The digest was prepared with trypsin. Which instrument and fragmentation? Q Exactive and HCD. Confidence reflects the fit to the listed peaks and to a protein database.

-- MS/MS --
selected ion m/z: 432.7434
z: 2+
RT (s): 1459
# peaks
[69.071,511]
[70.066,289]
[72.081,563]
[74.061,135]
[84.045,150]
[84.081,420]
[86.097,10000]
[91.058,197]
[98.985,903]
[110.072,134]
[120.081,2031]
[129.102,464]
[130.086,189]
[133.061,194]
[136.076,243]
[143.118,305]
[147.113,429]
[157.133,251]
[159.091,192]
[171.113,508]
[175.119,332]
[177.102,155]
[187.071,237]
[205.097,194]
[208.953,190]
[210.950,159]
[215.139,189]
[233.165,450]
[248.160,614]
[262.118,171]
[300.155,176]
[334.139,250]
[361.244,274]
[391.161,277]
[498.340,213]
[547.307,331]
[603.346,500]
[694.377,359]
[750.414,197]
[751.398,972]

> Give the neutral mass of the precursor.
(m/z − 1.00728) × 2 = 863.472 Da.

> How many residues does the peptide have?
Residue count: 8.

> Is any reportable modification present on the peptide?
None.

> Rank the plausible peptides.
IGFGEITK [0.90]

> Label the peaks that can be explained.
147.113 (y1); 248.160 (y2); 361.244 (y3); 547.307 (y5); 694.377 (y6); 751.398 (y7); 171.113 (b2); 129.102 (y1-H2O); 130.086 (y1-NH3); 143.118 (a2); 177.102 (internal GF-CO); 187.071 (internal GE); 205.097 (internal GF); 215.139 (internal IT); 262.118 (internal GFG); 300.155 (internal GEI); 334.139 (internal FGE); 391.161 (internal GFGE); 74.061 (imm T); 84.045 (imm E-H2O); 84.081 (imm K-NH3); 86.097 (imm L/I); 120.081 (imm F)

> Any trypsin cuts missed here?
Count: 0.

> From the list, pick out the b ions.
b2.